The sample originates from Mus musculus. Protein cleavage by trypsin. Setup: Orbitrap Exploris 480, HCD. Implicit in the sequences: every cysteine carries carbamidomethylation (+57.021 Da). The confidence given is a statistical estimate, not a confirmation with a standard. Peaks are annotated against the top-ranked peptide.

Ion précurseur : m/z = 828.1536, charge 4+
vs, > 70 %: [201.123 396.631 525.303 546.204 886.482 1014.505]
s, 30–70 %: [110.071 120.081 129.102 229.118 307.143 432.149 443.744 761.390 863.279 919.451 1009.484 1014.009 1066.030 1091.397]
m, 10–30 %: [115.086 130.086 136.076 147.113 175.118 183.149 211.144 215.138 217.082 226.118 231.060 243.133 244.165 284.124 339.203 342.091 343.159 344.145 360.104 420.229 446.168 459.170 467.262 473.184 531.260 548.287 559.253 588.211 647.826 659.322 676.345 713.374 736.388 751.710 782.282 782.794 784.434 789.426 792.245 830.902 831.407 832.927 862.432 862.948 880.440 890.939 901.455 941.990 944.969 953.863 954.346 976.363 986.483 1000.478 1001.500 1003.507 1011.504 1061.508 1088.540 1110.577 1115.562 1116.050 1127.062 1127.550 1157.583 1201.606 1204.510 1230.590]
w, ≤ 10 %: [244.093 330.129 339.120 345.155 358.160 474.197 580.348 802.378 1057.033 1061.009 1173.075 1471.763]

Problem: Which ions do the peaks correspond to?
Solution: {"y1": 147.113, "y2": 307.143, "y3": 420.229, "y4": 548.287, "y5": 676.345, "y6": 789.426, "y7": 886.482, "y7^2": 443.744, "y8": 1001.500, "y9": 1088.540, "b4": 446.168, "b5": 559.253, "b7": 802.378, "b10": 1157.583, "b11^2": 647.826, "b13^2": 761.390, "b15^2": 862.432, "b16^2": 890.939, "b17^2": 919.451, "b20^2": 1061.009, "y1-18": 129.102, "y1-17": 130.086, "y4-17": 531.260, "y5-17": 659.322, "internal-GPA": 226.118, "internal-PAD": 284.124, "internal-PLQ": 339.203, "internal-PLQQ": 467.262, "internal-PLQQI": 580.348, "immonium H": 110.071, "b20^2 iso1": 1061.508}

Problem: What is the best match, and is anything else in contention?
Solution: MAQDLKDIIEHLNMAGGPADTSDPLQQICK
Confidence: near certain
Lower-ranked matches: n/a

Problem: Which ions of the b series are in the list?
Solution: b4, b5, b7, b10, b11, b13, b15, b16, b17 and b20.

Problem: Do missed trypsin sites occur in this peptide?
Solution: Total missed: 1 (after K6).

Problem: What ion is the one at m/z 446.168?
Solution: m/z 446.168 is due to b4, that is, the first 4 residues (MAQD), charge 1+.